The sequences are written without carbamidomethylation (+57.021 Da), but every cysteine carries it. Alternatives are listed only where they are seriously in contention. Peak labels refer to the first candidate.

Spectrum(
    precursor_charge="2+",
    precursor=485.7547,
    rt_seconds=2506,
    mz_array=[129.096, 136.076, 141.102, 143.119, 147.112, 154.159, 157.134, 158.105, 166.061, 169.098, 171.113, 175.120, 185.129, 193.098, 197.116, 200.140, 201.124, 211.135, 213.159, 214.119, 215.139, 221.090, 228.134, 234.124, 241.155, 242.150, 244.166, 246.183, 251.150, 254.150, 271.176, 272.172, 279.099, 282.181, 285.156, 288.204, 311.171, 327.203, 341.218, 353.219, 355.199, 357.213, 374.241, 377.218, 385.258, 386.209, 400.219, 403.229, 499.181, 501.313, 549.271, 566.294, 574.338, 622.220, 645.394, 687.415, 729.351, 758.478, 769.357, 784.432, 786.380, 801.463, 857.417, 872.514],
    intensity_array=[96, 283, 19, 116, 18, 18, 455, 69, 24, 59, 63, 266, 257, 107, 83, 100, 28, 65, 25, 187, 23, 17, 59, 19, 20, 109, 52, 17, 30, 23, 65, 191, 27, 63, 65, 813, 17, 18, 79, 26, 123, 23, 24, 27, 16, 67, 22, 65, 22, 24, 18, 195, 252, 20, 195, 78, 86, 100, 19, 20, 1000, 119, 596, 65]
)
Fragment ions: 136.076 immonium Y, 157.134 a(2), 175.120 y(1), 185.129 b(2), 193.098 int(GY-CO), 221.090 int(GY), 242.150 b(3), 271.176 y(2)-NH3, 279.099 int(YD), 288.204 y(2), 403.229 y(3), 499.181 int(GYYD), 549.271 y(4)-NH3, 566.294 y(4), 729.351 y(5), 769.357 y(6)-NH3, 786.380 y(6), 857.417 y(7)
Possible sequences:
- LAGYYDLR - 0.99
Calculated monoisotopic mass: 969.4920 Da
Intensity explained: 61%
Protein: tRNA uridine 5-carboxymethylaminomethyl modification enzyme MnmG (mnmG, Q57AJ7)
Species: Brucella abortus
Peptide ends: one end was not made by the enzyme
Order not fixed by the main ion series: none

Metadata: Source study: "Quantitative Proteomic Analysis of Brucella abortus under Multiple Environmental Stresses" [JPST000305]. Taxonomy: Brucella abortus. The peptides come from proteins digested with trypsin. The mass spectrometer was Q Exactive.